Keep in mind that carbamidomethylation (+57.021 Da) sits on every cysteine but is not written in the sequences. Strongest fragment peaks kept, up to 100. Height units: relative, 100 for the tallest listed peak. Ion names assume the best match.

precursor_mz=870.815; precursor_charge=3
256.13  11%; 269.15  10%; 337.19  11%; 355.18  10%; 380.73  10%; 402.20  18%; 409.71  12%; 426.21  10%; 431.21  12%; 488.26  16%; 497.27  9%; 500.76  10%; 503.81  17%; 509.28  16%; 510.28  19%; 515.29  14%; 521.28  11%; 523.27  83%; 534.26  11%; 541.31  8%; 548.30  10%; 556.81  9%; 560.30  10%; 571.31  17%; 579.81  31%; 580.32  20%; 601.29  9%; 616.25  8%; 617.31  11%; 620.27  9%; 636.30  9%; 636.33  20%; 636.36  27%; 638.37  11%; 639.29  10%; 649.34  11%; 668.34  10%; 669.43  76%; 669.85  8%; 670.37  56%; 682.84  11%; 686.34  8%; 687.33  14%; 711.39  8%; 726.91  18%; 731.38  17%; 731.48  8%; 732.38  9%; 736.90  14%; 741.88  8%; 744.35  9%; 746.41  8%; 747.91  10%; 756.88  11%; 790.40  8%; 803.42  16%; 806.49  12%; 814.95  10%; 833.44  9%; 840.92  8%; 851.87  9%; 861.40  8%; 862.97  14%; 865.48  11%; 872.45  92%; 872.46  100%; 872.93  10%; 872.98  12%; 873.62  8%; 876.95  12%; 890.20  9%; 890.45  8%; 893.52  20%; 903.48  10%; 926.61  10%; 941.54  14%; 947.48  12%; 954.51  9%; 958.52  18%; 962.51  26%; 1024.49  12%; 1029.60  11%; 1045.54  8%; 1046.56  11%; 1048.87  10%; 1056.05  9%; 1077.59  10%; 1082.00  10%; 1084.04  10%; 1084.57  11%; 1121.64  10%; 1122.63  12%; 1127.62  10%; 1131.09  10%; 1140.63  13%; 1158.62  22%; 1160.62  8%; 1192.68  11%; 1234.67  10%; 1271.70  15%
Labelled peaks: y7+ at 669.43 | y8+ +H at 806.49 | y9+ +S at 893.52 | y10++ +I at 503.81 | y11+ +D at 1121.64 | y12+ +A at 1192.68 | y13++ +F at 670.37 | y14++ +L at 726.91 | b6+ at 731.38 | b7++ +S at 409.71 | b10+ +VGA at 1045.54 | b10++ at 523.27 | b11+ +I at 1158.62 | b11++ at 579.81 | b12+ +L at 1271.70 | b12++ at 636.36 | b22++ at 1140.63 | b11-NH3++ at 571.31 | b14-NH3++ at 736.90 | b18-H2O++ at 962.51 | b20-H2O++ at 1046.56 | y11+ isotope at 1122.63
Assignment: FRQIADSVGAILFADISHPAGLIAK
Chance of being right: 99%
Modifications: none; Elemental formula: C120H192N32O33; Intensity explained: 34%; Bonds covered: 12 of 24; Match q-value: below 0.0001; Protein: Serine hydroxymethyltransferase (glyA, A0A444W036); Location: 179-203; Residues whose order the peaks leave open: F1-D6, V8-A10, P19-L22, I23-K25

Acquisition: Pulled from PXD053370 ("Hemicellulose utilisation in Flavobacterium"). Taxonomy: Flavobacterium sp. F52. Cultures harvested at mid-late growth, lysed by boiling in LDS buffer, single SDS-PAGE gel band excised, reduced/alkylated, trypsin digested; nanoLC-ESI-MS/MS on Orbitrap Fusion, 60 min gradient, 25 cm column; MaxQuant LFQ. Experimental condition: strain: DSM2064 (UW101); material: whole cells; medium: minimal A medium with glucose. Proteolytic enzyme: trypsin. The data come from Orbitrap Fusion.